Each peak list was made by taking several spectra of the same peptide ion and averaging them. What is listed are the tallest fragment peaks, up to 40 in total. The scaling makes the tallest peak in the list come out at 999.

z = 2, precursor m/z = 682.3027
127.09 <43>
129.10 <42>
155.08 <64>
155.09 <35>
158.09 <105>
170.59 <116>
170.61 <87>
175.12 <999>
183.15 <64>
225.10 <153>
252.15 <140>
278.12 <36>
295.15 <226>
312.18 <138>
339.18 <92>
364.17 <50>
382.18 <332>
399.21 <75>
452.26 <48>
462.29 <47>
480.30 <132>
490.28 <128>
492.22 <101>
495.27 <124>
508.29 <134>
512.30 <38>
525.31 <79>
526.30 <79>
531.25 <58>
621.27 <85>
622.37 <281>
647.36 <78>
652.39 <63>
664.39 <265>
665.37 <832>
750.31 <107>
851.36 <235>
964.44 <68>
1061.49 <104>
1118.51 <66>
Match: GGMGPLTEEGC[Carbamidomethyl]QK
Estimated probability: 90%
Modified residues: carbamidomethylation on C11
Calculated mass: 1362.5908 Da
Share of listed intensity explained: 15%
From protein: L(+)-tartrate dehydratase subunit beta (ttdB, P0AC35)
Taxon: Escherichia coli
Peak labels: 129.10 y1-H2O+, 492.22 y4+, 531.25 y9++, 621.27 y5+, 750.31 y6+, 851.36 y7+, 964.44 y8+, 1061.49 y9+, 1118.51 y10+

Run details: Sample species: Escherichia coli. Fragmentation mode: HCD.